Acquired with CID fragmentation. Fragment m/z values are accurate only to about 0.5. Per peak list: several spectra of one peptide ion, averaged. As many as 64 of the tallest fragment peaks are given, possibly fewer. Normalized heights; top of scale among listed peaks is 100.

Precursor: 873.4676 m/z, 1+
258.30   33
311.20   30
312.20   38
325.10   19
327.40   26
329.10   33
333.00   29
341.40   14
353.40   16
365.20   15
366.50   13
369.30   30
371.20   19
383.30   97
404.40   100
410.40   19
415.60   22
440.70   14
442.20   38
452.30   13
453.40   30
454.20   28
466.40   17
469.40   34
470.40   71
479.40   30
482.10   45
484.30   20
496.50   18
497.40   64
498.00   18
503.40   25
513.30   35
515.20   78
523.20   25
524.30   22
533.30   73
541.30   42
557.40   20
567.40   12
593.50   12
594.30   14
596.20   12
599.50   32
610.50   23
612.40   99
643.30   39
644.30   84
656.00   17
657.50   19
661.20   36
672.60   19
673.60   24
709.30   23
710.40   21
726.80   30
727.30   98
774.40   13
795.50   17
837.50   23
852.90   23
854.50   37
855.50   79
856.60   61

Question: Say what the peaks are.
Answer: 341.40 b3, 404.40 y4, 442.20 a4, 452.30 b4-H2O, 470.40 b4, 513.30 a5, 523.20 b5-H2O, 533.30 y5, 541.30 b5, 594.30 b6-H2O, 612.40 b6, 643.30 y6-H2O, 644.30 y6-NH3, 661.20 y6, 709.30 b7-H2O, 727.30 b7, 774.40 y7, 855.50 parent-H2O

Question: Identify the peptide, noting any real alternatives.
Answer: VLQEAADK
Reliability: very strong, 99%

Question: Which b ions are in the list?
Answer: b3, b4, b5, b6 and b7.

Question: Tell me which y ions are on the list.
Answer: y4, y5, y6 and y7.

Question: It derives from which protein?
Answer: Polyphosphate kinase (ppk, P0A7B1), residues 21 to 28.